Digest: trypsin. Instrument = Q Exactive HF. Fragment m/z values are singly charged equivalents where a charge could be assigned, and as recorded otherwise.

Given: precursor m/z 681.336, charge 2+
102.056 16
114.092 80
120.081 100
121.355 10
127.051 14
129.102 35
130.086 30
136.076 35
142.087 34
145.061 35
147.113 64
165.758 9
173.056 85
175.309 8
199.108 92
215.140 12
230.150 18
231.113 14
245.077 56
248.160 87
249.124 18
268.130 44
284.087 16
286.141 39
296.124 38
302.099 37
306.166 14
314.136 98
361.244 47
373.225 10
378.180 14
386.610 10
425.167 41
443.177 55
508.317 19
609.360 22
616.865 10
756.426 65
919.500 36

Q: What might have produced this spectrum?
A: [Formyl]-IGDEYFTFLTK
Chance of being right: 90%

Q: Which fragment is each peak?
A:
* 102.056 = immonium E
* 114.092 = a1
* 120.081 = immonium F
* 129.102 = y1-18
* 130.086 = y1-17
* 136.076 = immonium Y
* 142.087 = b1
* 145.061 = int GD-28
* 147.113 = y1
* 173.056 = int GD
* 199.108 = b2
* 215.140 = int LT
* 230.150 = y2-18
* 231.113 = int FT-18
* 245.077 = int DE
* 248.160 = y2
* 249.124 = int FT
* 284.087 = int GDE-18
* 286.141 = a3
* 296.124 = b3-18
* 302.099 = int GDE
* 314.136 = b3
* 361.244 = y3
* 425.167 = b4-18
* 443.177 = b4
* 508.317 = y4
* 609.360 = y5
* 756.426 = y6
* 919.500 = y7

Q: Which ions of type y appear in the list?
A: y1, y2, y3, y4, y5, y6 and y7.

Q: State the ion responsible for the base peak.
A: The identity of the m/z 120.081 peak is immonium F: the immonium ion of phenylalanine.

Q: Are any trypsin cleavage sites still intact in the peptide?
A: None present.

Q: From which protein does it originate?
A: T-complex protein 1 subunit gamma (SMACR_02519, A0A8S8ZL63), residues 355 to 365.